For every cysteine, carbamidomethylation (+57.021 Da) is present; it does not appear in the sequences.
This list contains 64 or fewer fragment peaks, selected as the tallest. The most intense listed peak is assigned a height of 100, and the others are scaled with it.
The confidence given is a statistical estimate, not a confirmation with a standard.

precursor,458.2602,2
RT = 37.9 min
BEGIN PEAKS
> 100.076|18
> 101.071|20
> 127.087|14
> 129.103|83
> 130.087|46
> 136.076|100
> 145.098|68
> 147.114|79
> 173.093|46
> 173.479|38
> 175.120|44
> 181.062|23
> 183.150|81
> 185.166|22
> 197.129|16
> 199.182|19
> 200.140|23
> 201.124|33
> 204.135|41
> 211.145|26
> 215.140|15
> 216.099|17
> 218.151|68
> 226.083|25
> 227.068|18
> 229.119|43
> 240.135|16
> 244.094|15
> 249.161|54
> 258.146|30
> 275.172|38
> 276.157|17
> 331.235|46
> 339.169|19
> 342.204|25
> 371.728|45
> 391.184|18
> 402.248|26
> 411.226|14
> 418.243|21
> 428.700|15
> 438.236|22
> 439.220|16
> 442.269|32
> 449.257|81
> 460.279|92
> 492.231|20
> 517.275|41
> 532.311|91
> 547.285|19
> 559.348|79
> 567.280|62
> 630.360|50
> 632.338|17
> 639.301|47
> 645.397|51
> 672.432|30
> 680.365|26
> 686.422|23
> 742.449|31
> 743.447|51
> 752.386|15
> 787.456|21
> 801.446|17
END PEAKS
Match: QDLVELAK (confidence 0.99)
Molecular formula: C40H70N10O14
Error: -1.6 ppm
From protein: Pre-heme d1 synthase (DVU_0857, Q72DS2)
Assigned peaks:
* 101.071 = a1
* 129.103 = y1-H2O
* 130.087 = y1-NH3
* 147.114 = y1
* 200.140 = y2-H2O
* 201.124 = y2-NH3
* 216.099 = a2
* 218.151 = y2
* 226.083 = b2-H2O
* 227.068 = b2-NH3
* 244.094 = b2
* 331.235 = y3
* 339.169 = b3-H2O
* 342.204 = internal LVE
* 438.236 = b4-H2O
* 439.220 = b4-NH3
* 442.269 = y4-H2O
* 449.257 = precursor-H2O++
* 460.279 = y4
* 559.348 = y5
* 567.280 = b5-H2O
* 672.432 = y6
* 680.365 = b6-H2O
* 752.386 = b7-NH3
* 787.456 = y7

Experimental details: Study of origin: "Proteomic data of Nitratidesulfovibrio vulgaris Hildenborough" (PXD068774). Sampled organism(s): Nitratidesulfovibrio vulgaris str. Hildenborough. The sample: strain: Hildenborough DSM 644; material: whole cell pellet; treatment: no sulfamethoxazole; dose: 0 µM; medium: hydrogen, acetate, sulfate; time: day 31, late stationary phase; extract: tryptic digest of crude extract. Digested with trypsin. Precursors were fragmented using HCD; instrument: Orbitrap Fusion.